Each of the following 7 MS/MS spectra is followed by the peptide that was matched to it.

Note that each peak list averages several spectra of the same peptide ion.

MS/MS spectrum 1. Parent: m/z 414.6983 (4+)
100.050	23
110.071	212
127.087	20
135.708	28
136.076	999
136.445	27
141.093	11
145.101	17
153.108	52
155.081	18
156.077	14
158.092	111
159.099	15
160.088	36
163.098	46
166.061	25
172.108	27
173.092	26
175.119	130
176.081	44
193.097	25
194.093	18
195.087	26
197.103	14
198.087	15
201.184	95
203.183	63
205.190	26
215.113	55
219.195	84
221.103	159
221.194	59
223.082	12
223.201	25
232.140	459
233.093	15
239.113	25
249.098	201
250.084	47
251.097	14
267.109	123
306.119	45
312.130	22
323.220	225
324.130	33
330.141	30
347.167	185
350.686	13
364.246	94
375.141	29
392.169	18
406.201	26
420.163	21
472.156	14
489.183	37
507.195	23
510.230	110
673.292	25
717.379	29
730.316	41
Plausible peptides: {"(itraq8)-EHGNSPGYYDGR": "99%"}
Calculated mass: 1654.7643 Da
Intensity explained: 55%
Fragment assignments: y1 175.119 | y2 232.140 | y3 347.167 | y4 510.230 | y5 673.292 | y6 730.316 | y1-NH3 158.092 | y2-NH3 215.113 | y3-NH3 330.141 | b5-H2O²⁺ 406.201 | internal PG-CO 127.087 | internal PG 155.081 | internal HG 195.087 | Imm-H 110.071 | Imm-Y 136.076

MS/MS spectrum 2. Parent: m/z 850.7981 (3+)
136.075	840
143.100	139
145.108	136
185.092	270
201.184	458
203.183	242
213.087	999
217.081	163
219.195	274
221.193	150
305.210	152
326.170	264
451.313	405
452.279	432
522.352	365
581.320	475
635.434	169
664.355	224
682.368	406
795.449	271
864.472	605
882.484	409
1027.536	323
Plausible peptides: {"(itraq8)-FETLSYLPDLTDSELAK(itraq8)": "99%"}
Calculated mass: 2549.3726 Da
Intensity explained: 83%
Fragment assignments: y1 451.313 | y2 522.352 | y3 635.434 | b1 452.279 | b2 581.320 | b3 682.368 | b4 795.449 | b5 882.484 | b3-H2O 664.355 | b5-H2O 864.472 | b6-H2O 1027.536 | internal PD-CO 185.092 | internal PD 213.087 | internal TD 217.081 | internal LPD 326.170 | Imm-Y 136.075 | tag ion 305.210

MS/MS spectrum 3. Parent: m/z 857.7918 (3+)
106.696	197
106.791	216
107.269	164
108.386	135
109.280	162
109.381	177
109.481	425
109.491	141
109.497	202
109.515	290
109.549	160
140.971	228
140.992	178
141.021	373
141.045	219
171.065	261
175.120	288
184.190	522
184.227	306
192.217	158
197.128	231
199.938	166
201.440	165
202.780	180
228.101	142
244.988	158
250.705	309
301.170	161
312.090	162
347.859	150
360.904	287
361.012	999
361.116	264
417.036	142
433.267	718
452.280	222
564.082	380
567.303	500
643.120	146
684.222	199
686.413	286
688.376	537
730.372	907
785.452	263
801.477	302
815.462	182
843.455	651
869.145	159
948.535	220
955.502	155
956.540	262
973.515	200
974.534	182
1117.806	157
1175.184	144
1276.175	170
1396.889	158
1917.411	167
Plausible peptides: {"(itraq8)-FDYILTQ(deam)Q(deam)ALVAVDSGAAINR": "90%"}
Calculated mass: 2570.3535 Da
Intensity explained: 27%
Fragment assignments: y1 175.120 | y6²⁺ 301.170 | y7 688.376 | y10 973.515 | b1 452.280 | b2 567.303 | b3 730.372 | b4 843.455 | b5 956.540 | y10-H2O 955.502 | a4 815.462 | y10+i 974.534

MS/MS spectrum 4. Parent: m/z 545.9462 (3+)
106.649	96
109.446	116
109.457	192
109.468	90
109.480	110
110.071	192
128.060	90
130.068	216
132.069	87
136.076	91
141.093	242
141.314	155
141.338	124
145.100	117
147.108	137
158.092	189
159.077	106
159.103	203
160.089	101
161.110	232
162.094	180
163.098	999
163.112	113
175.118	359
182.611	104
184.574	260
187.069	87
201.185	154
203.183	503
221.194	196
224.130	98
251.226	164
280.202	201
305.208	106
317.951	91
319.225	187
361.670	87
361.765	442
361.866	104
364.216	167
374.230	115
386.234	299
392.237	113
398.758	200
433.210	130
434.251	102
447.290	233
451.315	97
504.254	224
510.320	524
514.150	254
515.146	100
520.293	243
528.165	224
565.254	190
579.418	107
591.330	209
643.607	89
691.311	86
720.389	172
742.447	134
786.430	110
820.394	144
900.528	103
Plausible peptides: {"(itraq8)-EN(deam)GVDAQIASGGGR": "90%"}
Calculated mass: 1634.8167 Da
Intensity explained: 11%
Fragment assignments: y1 175.118 | y5 433.210 | y6 504.254 | b1 434.251 | b5 820.394 | y1-NH3 158.092 | tag ion 305.208

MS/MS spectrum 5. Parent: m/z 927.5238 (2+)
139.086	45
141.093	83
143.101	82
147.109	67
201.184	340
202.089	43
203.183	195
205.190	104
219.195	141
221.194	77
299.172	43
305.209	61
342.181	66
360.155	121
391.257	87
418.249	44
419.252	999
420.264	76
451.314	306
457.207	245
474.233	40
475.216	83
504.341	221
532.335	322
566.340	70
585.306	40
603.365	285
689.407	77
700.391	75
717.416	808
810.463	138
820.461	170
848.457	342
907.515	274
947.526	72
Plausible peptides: {"(itraq8)-NIANMVPPFDK(itraq8)": "99%"}
Calculated mass: 1853.0331 Da
Intensity explained: 75%
Fragment assignments: y1 451.314 | y2 566.340 | y4 810.463 | y5 907.515 | b1 419.252 | b2 532.335 | b3 603.365 | b4 717.416 | b5 848.457 | b6 947.526 | b4-NH3 700.391 | a1 391.257 | a2 504.341 | a5 820.461 | internal IAN 299.172 | internal PPF 342.181 | internal PFD 360.155 | internal PPFD 457.207 | tag ion 305.209

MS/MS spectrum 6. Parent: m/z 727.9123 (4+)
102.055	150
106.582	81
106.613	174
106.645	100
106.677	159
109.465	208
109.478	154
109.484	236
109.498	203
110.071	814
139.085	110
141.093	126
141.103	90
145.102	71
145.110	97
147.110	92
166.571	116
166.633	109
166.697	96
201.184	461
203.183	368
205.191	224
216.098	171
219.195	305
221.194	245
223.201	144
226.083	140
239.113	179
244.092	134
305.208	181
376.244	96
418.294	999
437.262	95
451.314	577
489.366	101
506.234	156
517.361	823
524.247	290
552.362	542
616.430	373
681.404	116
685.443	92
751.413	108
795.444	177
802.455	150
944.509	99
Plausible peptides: {"(itraq8)-LVVSTSC(cam)SLLHTAVDLINETK(itraq8)": "90%"}
Calculated mass: 2907.6201 Da
Intensity explained: 55%
Fragment assignments: y1 451.314 | y2 552.362 | y3 681.404 | y4 795.444 | b1 418.294 | b2 517.361 | b3 616.430 | b11²⁺ 751.413 | b15²⁺ 944.509 | b4-H2O 685.443 | a2 489.366 | internal NE-CO 216.098 | internal NE-H2O 226.083 | internal HT 239.113 | internal NE 244.092 | Imm-E 102.055 | Imm-H 110.071 | tag ion 305.208

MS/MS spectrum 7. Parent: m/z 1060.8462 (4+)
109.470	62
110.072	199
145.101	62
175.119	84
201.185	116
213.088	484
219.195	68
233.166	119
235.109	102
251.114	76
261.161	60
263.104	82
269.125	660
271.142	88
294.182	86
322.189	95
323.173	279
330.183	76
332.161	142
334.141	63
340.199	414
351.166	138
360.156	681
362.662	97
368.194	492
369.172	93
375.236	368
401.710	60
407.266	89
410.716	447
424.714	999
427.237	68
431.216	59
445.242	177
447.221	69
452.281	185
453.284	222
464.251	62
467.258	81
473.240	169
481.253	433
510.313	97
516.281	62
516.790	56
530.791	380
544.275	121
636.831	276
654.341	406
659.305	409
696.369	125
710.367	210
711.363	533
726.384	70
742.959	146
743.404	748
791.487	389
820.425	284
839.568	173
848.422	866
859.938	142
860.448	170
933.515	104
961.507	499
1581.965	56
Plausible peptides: {"(itraq8)-FSDGHIVPDFIADFISIPNGVLPPVLK(itraq8)PGVDISR": "90%"}
Calculated mass: 4239.3557 Da
Intensity explained: 79%
Fragment assignments: y1 175.119 | y3 375.236 | y7 743.404 | y11²⁺ 742.959 | y12 1581.965 | y12²⁺ 791.487 | b1 452.281 | b3 654.341 | b4 711.363 | b5 848.422 | b5²⁺ 424.714 | b6 961.507 | b6²⁺ 481.253 | b7²⁺ 530.791 | b9²⁺ 636.831 | b10²⁺ 710.367 | b13²⁺ 859.938 | y4-NH3 473.240 | y7-NH3 726.384 | a5 820.425 | a6 933.515 | internal PD 213.088 | internal FI-CO 233.166 | internal DF-CO 235.109 | internal FI 261.161 | internal DF 263.104 | internal PNG 269.125 | internal NGV 271.142 | internal PPV 294.182 | internal ADF 334.141 | internal PDF 360.156 | internal PNGV 368.194 | internal PGVD 369.172 | internal VLPP 407.266 | internal DFIA 447.221 | internal PDFIA 544.275 | internal PDFIAD 659.305 | internal PPVLK(itraq8) 839.568 | Imm-H 110.072 | b13²⁺+i 860.448

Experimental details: Taxonomy: Arabidopsis thaliana. Frag. method: HCD.